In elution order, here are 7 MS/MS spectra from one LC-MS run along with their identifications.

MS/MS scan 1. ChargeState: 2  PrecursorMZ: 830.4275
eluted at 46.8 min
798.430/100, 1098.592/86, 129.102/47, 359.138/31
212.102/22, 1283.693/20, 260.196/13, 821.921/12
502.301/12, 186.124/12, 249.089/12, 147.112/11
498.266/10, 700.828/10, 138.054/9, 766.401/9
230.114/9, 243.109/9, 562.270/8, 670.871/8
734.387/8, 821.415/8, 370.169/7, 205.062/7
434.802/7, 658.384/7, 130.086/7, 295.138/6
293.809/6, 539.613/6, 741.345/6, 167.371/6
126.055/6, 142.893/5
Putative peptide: GATM(+15.99)GKPTNQGVNQLK
P(correct): 99%
Next best: -
Backbone bonds with an ion: 8 of 15
From protein: Ribosomal protein L15 (TRIADDRAFT_63178, B3RL34)
Precursor neutral mass: 1658.840 Da
Peaks accounted for: 798.430 [prec-CH4SO++], 1098.592 [y10], 129.102 [y1-H2O], 359.138 [b4-H2O], 212.102 [b3-H2O], 1283.693 [y12], 260.196 [y2], 821.921 [prec-NH3++], 502.301 [y4], 186.124 [int GK], 249.089 [int TM(+15.99)], 147.112 [y1], 498.266 [b6-CH4SO], 700.828 [b14++], 766.401 [y14++], 230.114 [b3], 243.109 [int NQ], 562.270 [b6], 821.415 [prec-H2O++], 370.169 [b5-CH4SO], 205.062 [int M(+15.99)G], 658.384 [y6], 130.086 [y1-NH3]

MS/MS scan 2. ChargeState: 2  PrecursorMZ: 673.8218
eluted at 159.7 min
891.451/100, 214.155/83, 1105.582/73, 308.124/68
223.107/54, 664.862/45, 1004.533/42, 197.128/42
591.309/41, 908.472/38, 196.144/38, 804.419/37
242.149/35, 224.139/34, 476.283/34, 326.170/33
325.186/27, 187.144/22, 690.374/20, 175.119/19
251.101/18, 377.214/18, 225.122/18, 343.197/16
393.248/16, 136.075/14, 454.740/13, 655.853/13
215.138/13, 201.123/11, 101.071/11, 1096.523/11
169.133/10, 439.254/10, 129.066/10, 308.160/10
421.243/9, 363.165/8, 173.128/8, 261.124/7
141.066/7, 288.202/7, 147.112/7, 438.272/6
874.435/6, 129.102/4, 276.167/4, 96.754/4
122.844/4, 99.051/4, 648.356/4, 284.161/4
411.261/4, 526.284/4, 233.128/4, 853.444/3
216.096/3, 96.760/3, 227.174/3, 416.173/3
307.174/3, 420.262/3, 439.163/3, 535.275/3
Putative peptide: SYGMPYIETSAK
P(correct): 99%
Next best: -
Backbone bonds with an ion: 6 of 11
From protein: small monomeric GTPase (TRIADDRAFT_29518, B3S5R4)
Precursor neutral mass: 1345.629 Da
Peaks accounted for: 891.451 [y8-NH3], 308.124 [b3], 223.107 [a2], 908.472 [y8], 251.101 [b2], 136.075 [imm Y], 454.740 [y8++], 201.123 [y2-NH3], 1096.523 [y10], 147.112 [y1], 129.102 [y1-H2O], 648.356 [y6], 439.163 [b4], 535.275 [y5]
Likely co-fragmented peptide: LQTISTQLADTR [z=2] - 175.119 [y1], 242.149 [b2], 276.167 [y2], 343.197 [b3], 804.419 [y7], 1004.533 [y9], 1105.582 [y10]

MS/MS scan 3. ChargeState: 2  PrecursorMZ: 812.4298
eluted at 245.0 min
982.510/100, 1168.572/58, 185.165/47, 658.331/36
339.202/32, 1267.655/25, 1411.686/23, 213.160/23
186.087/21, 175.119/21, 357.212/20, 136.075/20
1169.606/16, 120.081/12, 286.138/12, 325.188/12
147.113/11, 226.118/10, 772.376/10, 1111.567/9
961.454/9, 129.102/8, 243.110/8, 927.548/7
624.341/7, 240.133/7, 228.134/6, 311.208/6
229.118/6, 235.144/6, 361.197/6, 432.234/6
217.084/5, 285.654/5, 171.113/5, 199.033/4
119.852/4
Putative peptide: VLGSVGEPLNPEAWR
P(correct): 99%
Next best: -
Backbone bonds with an ion: 9 of 14
From protein: Acetyl-coenzyme A synthetase (TRIADDRAFT_27464, B3S2N4)
Precursor neutral mass: 1622.845 Da
Peaks accounted for: 982.510 [y8], 1168.572 [y10], 185.165 [a2], 658.331 [y5], 339.202 [b4-H2O], 1411.686 [y13], 213.160 [b2], 175.119 [y1], 357.212 [b4], 286.138 [int VGE], 325.188 [int PLN], 772.376 [y6], 228.134 [int LN], 361.197 [y2], 432.234 [y3], 171.113 [int LG]

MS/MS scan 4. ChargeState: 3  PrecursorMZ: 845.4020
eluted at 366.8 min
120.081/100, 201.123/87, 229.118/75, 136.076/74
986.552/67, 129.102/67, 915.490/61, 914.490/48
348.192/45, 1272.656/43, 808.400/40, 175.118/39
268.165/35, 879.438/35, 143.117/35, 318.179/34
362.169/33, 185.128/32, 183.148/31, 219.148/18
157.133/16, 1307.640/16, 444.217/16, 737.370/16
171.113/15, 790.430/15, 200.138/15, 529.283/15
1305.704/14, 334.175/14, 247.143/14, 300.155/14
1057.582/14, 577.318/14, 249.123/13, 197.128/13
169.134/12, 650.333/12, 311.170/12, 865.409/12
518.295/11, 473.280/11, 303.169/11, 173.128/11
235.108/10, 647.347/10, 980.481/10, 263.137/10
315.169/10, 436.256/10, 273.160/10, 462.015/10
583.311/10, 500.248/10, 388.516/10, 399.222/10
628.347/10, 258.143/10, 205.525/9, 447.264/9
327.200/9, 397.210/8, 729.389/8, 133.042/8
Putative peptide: LAYVALDFEQEM(+15.99)QTAASSSSLEK
P(correct): 90%
Next best: -
Backbone bonds with an ion: 9 of 22
Precursor neutral mass: 2533.184 Da
Peaks accounted for: 120.081 [imm F], 136.076 [imm Y], 129.102 [y1-H2O], 348.192 [b3], 808.400 [y8], 879.438 [y9], 185.128 [b2], 157.133 [a2], 737.370 [y7], 334.175 [int AYV], 300.155 [int ALD], 650.333 [y6], 518.295 [b5], 980.481 [y10], 399.222 [int VALD], 258.143 [y2-H2O], 447.264 [b4]

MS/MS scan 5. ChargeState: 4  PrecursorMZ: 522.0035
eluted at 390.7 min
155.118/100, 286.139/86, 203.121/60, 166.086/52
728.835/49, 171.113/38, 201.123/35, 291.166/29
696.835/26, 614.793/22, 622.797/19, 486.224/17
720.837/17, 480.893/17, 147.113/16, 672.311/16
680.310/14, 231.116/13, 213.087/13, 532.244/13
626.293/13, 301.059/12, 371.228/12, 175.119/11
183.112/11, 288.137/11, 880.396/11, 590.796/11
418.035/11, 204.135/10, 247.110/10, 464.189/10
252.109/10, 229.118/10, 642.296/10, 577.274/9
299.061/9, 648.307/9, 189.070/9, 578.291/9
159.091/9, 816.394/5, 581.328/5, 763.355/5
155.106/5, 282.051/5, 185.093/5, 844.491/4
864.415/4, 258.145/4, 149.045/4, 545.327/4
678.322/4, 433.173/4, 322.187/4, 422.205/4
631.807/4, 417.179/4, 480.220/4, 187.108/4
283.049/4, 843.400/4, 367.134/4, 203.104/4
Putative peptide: VM(+15.99)GLDLPDGGHLTHGFMSGK
P(correct): 98%
Next best: -
Backbone bonds with an ion: 11 of 19
From protein: glycine hydroxymethyltransferase (TRIADDRAFT_53932, B3RMF1)
Precursor neutral mass: 2083.985 Da
Peaks accounted for: 291.166 [y3], 614.793 [y12++], 720.837 [y14++], 480.893 [y14+++], 147.113 [y1], 672.311 [y13++], 532.244 [b5], 626.293 [y6], 183.112 [b2-CH4SO], 204.135 [y2], 247.110 [b2], 577.274 [y11-H2O++], 581.328 [b6-CH4SO], 763.355 [y7], 422.205 [y4], 187.108 [y2-NH3]

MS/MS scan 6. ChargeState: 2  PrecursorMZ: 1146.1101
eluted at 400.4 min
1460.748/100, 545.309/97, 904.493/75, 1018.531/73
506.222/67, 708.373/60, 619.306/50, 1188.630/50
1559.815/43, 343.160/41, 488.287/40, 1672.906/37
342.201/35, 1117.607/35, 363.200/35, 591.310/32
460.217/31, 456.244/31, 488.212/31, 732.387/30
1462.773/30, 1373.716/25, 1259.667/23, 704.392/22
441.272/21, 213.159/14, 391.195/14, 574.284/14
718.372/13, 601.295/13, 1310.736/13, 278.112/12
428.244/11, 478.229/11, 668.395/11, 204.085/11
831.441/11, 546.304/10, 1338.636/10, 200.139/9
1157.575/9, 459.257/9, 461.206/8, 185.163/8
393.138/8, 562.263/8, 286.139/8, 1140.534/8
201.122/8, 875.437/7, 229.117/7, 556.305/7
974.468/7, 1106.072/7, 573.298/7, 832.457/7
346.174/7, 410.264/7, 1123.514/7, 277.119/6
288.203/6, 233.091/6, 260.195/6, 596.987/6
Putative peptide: YGGIDILVSNAAVNPVYGPMLK
P(correct): 99%
Next best: -
Backbone bonds with an ion: 16 of 21
From protein: Dehydrogenase/reductase SDR family member 4 (TRIADDRAFT_37528, B3RV42)
Precursor neutral mass: 2290.206 Da
Peaks accounted for: 1460.748 [y14], 545.309 [y5], 904.493 [y8], 1018.531 [y9], 506.222 [b5], 708.373 [y6], 619.306 [b6], 1188.630 [y11], 1559.815 [y15], 343.160 [int GGID], 488.287 [y4], 1672.906 [y16], 342.201 [int IDI], 1117.607 [y10], 363.200 [a4], 591.310 [a6], 488.212 [b5-H2O], 732.387 [b7], 1373.716 [y13], 1259.667 [y12], 704.392 [a7], 213.159 [int LV], 391.195 [b4], 601.295 [b6-H2O], 278.112 [b3], 478.229 [a5], 1157.575 [b12-NH3], 185.163 [int LV-CO], 286.139 [int GID], 201.122 [int ID-CO], 229.117 [int ID], 260.195 [y2]

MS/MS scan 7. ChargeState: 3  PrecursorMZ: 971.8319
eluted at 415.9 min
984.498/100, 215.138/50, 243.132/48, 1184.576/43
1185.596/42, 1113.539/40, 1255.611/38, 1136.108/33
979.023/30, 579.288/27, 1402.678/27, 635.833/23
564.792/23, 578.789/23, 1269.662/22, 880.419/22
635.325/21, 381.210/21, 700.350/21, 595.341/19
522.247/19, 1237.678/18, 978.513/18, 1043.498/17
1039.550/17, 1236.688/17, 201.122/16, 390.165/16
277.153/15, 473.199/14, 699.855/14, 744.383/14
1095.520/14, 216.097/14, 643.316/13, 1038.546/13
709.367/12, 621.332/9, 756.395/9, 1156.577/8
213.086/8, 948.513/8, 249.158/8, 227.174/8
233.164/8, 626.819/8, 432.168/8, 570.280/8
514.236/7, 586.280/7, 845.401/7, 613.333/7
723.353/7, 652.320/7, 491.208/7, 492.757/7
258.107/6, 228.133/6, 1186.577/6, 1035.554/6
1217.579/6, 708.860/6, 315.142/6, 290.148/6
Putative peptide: IEPPDKQWQYLLFAAEPYETISFK
P(correct): 90%
Next best: -
Backbone bonds with an ion: 10 of 23
From protein: Splicing factor 3A subunit 2 (TRIADDRAFT_63497, B3RL45)
Precursor neutral mass: 2912.474 Da
Peaks accounted for: 984.498 [y8], 215.138 [a2], 243.132 [b2], 1184.576 [y10], 1113.539 [y9], 1255.611 [y11], 1402.678 [y12], 381.210 [y3], 595.341 [y5], 201.122 [int IS], 390.165 [int EPY], 277.153 [y2-NH3], 699.855 [b11++], 1095.520 [y9-H2O], 643.316 [b10++], 756.395 [b12++], 213.086 [int PD], 227.174 [int LL], 491.208 [int PYET], 492.757 [y8++], 315.142 [int QW], 290.148 [int FAA]

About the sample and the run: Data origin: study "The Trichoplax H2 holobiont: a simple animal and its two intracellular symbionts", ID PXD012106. Origin (species): Trichoplax sp. H2. Sample conditions: material: whole animals. Digested with trypsin. Setup: Q Exactive, HCD.